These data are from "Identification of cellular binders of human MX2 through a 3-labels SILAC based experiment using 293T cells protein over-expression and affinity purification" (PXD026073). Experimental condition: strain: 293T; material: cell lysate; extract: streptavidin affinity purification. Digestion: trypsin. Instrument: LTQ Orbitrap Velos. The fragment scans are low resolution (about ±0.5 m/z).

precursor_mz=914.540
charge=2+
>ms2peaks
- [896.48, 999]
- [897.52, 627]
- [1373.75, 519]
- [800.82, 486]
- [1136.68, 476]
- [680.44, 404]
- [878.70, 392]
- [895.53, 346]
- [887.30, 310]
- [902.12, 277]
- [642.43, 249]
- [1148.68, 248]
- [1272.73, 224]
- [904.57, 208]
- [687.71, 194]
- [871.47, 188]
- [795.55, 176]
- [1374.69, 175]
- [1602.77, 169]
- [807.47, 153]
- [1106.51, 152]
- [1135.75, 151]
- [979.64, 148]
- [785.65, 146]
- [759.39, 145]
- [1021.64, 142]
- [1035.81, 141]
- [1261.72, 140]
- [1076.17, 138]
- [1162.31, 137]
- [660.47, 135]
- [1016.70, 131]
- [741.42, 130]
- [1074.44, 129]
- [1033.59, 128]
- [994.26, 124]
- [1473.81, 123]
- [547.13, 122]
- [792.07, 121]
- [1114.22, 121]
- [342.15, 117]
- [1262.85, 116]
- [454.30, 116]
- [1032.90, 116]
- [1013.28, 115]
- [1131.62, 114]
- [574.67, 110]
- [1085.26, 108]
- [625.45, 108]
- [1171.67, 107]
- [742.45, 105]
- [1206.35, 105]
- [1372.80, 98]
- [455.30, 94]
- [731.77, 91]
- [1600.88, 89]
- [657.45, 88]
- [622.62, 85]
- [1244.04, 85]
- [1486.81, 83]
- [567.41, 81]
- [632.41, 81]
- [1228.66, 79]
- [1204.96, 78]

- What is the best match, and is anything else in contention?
  NINITK[Label:13C(6)15N(2)]DLLDLLVEAK[Label:13C(6)15N(2)] - near certain, 99%

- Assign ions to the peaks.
  454.30 (y4), 567.41 (y5), 680.44 (y6), 795.55 (y7), 1021.64 (y9), 1136.68 (y10), 1272.73 (y11), 1373.75 (y12), 1486.81 (y13), 1600.88 (y14), 800.82 (y14²⁺), 342.15 (b3), 455.30 (b4), 807.47 (b7), 1033.59 (b9), 1148.68 (b10), 1261.72 (b11), 1473.81 (b13), 1131.62 (b10-NH3), 1262.85 (b11 13C), 1374.69 (y12 13C)

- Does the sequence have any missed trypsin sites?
  No.

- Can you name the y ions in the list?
  y4, y5, y6, y7, y9, y10, y11, y12, y13 and y14.

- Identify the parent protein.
  ATP-dependent RNA helicase DDX3X (DDX3X, O00571), residues 549 to 564.